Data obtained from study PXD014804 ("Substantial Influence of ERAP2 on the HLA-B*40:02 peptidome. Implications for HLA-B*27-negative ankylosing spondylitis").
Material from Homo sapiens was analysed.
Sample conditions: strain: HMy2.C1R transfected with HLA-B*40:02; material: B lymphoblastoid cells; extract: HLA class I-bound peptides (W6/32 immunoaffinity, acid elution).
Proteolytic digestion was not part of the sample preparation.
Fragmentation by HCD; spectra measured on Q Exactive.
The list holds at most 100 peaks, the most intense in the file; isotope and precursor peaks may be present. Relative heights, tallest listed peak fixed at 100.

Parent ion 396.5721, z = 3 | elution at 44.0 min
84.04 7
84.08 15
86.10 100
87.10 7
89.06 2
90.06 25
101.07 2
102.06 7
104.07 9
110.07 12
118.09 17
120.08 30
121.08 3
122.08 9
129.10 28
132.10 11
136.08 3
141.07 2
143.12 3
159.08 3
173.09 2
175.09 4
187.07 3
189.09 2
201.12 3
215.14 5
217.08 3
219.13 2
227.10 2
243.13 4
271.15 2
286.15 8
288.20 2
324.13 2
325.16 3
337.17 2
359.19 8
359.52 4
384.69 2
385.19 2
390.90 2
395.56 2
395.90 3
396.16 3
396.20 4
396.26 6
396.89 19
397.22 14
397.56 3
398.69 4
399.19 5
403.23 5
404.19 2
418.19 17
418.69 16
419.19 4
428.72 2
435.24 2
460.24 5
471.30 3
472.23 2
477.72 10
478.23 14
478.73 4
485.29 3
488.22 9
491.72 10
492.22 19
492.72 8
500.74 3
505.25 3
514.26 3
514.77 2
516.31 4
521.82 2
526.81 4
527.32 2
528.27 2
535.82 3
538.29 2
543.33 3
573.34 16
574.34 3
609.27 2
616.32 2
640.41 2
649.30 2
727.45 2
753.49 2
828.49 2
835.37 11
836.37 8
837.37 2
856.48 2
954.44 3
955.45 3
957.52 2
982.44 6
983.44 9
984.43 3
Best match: IEKRIISETV (0.95)
Modifications: none
Molecular formula: C52H94N14O17
Monoisotopic mass: 1186.6921 Da
Precursor error: +2.0 ppm
Intensity explained: 27%
Bond coverage: 5 of 9
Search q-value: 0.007
Organism: Homo sapiens
Measured neutral mass: 1186.694 Da
Residues whose order the peaks leave open: I1-E2, K3-I5, S7-E8
Matched peaks:
84.04 → immonium E-18
84.08 → immonium K-17
86.10 → immonium L/I
87.10 → immonium L/I+i
102.06 → immonium E
118.09 → y1
201.12 → y2-18
215.14 → a2
219.13 → y2
243.13 → b2
485.29 → b8^2
526.81 → b9-18^2
527.32 → b9-18^2+i
535.82 → b9^2
640.41 → b5
753.49 → b6